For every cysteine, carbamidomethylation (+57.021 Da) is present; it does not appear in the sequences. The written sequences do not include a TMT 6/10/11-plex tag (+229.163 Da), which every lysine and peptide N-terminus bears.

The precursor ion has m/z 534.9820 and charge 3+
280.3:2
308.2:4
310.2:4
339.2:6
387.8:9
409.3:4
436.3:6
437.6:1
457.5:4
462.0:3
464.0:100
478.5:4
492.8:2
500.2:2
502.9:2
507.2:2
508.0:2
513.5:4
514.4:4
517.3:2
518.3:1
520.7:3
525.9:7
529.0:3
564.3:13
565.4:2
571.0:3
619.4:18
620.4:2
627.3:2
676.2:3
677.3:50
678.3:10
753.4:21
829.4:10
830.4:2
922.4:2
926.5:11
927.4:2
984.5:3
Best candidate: GNYLPPLPLPHR
Confidence in the match: 90%
Close rivals: none in contention
Mods: only the fixed ones
Calculated mass: 1601.9245 Da
Cleavages seen: 6 of 11
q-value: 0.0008
Organism: Mus musculus
Identified fragments: 409.3 = y_3; 619.4 = y_5; 310.2 = y_5^2+; 829.4 = y_7; 926.5 = y_8; 464.0 = y_8^2+; 520.7 = y_9^2+; 564.3 = b_3; 677.3 = b_4; 387.8 = b_5^2+; 436.3 = b_6^2+; 984.5 = b_7; 492.8 = b_7^2+; 565.4 = b_3 iso1; 620.4 = y_5 iso1; 678.3 = b_4 iso1; 830.4 = y_7 iso1; 927.4 = y_8 iso1

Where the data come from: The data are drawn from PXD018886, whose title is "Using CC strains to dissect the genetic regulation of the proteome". Species: Mus musculus. Sample details: material: liver; strain: Collaborative Cross inbred strains (mixed); mixed: 10 Collaborative Cross mice of both sexes plus pooled reference channel. Protein cleavage by trypsin. Setup: Orbitrap Fusion Lumos, CID. Fragment tolerance: 0.5 m/z.